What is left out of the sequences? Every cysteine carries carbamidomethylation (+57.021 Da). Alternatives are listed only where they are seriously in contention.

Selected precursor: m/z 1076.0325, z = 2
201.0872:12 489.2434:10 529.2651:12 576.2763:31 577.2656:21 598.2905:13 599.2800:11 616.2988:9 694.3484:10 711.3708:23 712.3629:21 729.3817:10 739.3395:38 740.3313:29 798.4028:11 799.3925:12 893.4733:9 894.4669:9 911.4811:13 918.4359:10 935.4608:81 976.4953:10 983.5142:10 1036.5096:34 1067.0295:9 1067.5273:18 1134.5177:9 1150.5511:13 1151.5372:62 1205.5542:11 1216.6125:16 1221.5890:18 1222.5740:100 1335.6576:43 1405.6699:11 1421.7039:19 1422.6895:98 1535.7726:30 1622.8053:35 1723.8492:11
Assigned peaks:
ion	m/z
b(2)+	201.0872
y(4)+	489.2434
b(5)+	529.2651
y(5)+	576.2763
b(6)-H2O+	598.2905
b(6)+	616.2988
b(7)-H2O+	711.3708
b(7)+	729.3817
y(6)+	739.3395
b(8)-H2O+	798.4028
b(8)-NH3+	799.3925
b(9)-H2O+	911.4811
y(8)-NH3+	918.4359
y(8)+	935.4608
b(10)-NH3+	983.5142
y(9)+	1036.5096
parent-H2O++	1067.0295
parent-NH3++	1067.5273
y(10)-NH3+	1134.5177
y(10)+	1151.5372
y(11)-NH3+	1205.5542
b(12)+	1216.6125
y(11)+	1222.5740
y(12)+	1335.6576
y(13)-NH3+	1405.6699
y(13)+	1422.6895
y(14)+	1535.7726
y(15)+	1622.8053
y(16)+	1723.8492
First choice: AELNTSLSLAN(+0.98)TPVYSNNNK [0.95]
Modifications: deamidation on N11; Molecular formula: C91H147N25O35; Error: +0.6 ppm; Explained intensity: 82%; Source protein: Periplasmic oligopeptide-binding protein (oppA, A0A0D8FXN5); Residues: 106-125; Stretches of unproven order: A1-E2, L3-N4, P13-V14, N17-K20

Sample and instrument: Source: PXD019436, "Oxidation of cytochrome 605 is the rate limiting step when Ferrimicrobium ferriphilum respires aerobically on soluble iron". Sampled organism(s): Ferrimicrobium acidiphilum DSM 19497. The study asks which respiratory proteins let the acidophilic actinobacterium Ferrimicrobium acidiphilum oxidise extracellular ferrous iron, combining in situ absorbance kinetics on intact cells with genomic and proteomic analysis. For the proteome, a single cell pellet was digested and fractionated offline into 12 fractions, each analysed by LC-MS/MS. Recorded for this sample: run type: fraction series; strain: DSM 19497; material: cells; fraction: basic reverse phase fraction 09. Protein digestion was performed with trypsin. The measurements used Orbitrap Fusion as the mass spectrometer and HCD for fragmentation.